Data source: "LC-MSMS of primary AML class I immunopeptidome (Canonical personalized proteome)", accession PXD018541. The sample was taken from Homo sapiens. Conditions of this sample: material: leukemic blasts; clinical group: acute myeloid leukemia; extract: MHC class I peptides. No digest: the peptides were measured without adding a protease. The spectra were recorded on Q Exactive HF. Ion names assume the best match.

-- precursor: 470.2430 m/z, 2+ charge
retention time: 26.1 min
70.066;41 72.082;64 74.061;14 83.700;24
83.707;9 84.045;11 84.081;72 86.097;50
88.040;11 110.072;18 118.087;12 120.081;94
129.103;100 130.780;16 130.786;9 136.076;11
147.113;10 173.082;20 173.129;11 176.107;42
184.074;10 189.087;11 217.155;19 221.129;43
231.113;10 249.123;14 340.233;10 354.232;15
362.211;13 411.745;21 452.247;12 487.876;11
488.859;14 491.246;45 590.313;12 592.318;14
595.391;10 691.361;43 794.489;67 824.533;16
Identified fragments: 147.11 = y1 | 491.25 = y5 | 590.31 = y6 | 691.36 = y7 | 249.12 = b2 | 129.10 = y1-H2O | 231.11 = b2-H2O | 221.13 = a2 | 72.08 = imm. V | 74.06 = imm. T | 84.05 = imm. E-H2O | 84.08 = imm. K-NH3 | 120.08 = imm. F
Call: FTTVGSAEK
P(correct): 99%
Modified residues: none | Elemental formula: C41H66N10O15 | Theoretical neutral mass: 938.4709 Da | Precursor mass error: +0.6 ppm | Explained intensity: 51% | Precursor neutral mass: 938.471 Da | Order not fixed by the main ion series: F1-T2, G5-E8